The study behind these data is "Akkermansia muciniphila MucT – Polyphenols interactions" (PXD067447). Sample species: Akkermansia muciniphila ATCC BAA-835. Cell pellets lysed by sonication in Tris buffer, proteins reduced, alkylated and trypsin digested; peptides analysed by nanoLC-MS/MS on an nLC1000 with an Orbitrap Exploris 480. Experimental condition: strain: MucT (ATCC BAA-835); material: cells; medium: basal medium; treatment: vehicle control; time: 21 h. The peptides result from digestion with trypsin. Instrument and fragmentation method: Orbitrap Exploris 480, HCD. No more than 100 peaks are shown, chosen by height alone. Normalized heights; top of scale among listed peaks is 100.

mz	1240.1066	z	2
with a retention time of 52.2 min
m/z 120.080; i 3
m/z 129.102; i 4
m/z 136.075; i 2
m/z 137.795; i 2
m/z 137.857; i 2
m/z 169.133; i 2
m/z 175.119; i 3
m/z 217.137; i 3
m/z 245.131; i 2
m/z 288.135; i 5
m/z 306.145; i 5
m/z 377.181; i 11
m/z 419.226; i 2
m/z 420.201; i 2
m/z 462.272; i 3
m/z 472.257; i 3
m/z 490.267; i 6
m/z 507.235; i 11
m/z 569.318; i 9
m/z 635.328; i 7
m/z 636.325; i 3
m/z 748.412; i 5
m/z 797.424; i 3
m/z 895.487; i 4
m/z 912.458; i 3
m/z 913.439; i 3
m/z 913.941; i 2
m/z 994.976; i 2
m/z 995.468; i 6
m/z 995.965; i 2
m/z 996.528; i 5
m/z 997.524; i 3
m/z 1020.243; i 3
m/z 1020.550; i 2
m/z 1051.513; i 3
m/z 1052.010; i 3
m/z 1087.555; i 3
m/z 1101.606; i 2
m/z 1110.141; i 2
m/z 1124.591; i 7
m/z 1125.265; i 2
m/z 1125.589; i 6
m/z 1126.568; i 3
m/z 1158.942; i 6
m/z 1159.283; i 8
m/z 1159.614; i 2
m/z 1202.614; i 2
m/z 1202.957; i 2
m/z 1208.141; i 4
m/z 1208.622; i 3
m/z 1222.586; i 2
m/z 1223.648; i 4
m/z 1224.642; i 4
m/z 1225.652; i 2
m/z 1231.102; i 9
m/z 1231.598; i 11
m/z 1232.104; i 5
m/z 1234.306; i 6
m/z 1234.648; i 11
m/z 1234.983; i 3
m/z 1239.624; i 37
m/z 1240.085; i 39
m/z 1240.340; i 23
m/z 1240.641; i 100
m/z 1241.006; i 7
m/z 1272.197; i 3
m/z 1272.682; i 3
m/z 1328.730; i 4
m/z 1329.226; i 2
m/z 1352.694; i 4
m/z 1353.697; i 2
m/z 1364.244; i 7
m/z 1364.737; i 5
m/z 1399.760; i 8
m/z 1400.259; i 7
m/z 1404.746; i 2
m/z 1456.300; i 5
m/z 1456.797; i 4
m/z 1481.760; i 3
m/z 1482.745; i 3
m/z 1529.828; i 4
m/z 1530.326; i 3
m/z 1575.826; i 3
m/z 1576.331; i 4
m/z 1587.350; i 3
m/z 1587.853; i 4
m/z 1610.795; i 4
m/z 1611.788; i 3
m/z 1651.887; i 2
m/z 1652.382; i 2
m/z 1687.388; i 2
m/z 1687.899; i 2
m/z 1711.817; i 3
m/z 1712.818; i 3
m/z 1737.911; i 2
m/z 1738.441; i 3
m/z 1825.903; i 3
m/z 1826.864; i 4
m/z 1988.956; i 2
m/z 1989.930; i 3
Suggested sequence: ASFALYNTEEEVQTFLKSMNR as its M+1 isotope
Reliability: 90%
Could also be: -
Molecular formula: C109H168N28O36S
Labelled peaks:
120.080 → immonium F
136.075 → immonium Y
175.119 → y1+
288.135 → b3-H2O+
306.145 → b3+
377.181 → b4+
419.226 → int SFAL
420.201 → y3+
462.272 → a5+
472.257 → b5-H2O+
490.267 → b5+
507.235 → y4+
635.328 → y5+
748.412 → y6+
895.487 → y7+
913.439 → y15++
913.941 → y15++ isotope
994.976 → y16++
996.528 → y8+
997.524 → y8+ isotope
1051.513 → y17++
1052.010 → y17++ isotope
1124.591 → y9+
1125.589 → y9+ isotope
1223.648 → y10+
1224.642 → y10+ isotope
1225.652 → y10+ 2nd isotope
1231.102 → prec-NH3++
1231.598 → prec-NH3++ isotope
1232.104 → prec-NH3++ 2nd isotope
1352.694 → y11+
1353.697 → y11+ isotope
1481.760 → y12+
1610.795 → y13+
1611.788 → y13+ isotope
1711.817 → y14+
1712.818 → y14+ isotope
1825.903 → y15+
1826.864 → b16-NH3+
1988.956 → y16+